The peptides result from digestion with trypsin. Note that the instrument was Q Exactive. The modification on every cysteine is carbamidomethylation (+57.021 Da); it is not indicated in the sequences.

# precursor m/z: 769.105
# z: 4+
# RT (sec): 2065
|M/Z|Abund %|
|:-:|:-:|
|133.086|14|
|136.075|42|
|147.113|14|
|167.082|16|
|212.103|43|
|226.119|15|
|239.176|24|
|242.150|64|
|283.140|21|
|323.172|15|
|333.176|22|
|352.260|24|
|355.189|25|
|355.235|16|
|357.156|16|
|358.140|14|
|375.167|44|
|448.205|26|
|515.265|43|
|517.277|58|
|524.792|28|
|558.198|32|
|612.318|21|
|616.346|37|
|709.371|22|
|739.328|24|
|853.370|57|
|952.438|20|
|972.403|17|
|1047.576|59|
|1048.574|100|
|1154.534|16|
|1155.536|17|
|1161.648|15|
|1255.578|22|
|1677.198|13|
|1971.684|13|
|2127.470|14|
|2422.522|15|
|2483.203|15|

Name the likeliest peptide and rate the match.
IQLCPPPPQVPNACDMTTTVNYQDGEK [secure, 99%]

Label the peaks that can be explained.
y1 = 147.11; y3 = 333.18; y4 = 448.21; y6 = 739.33; y7 = 853.37; y8 = 952.44; y10 = 1154.53; y11 = 1255.58; y17++ = 972.40; b2 = 242.15; b3 = 355.24; b4 = 515.27; b5 = 612.32; b6 = 709.37; int(PNA) = 283.14; int(PPQ) = 323.17; int(PPPPQ) = 517.28; int(PNACD) = 558.20; int(PPPPQV) = 616.35; immonium Y = 136.08; y10 M+1 = 1155.54

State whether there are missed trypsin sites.
None present.

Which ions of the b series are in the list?
b2, b3, b4, b5 and b6.

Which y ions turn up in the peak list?
y1, y3, y4, y6, y7, y8, y10, y11 and y17.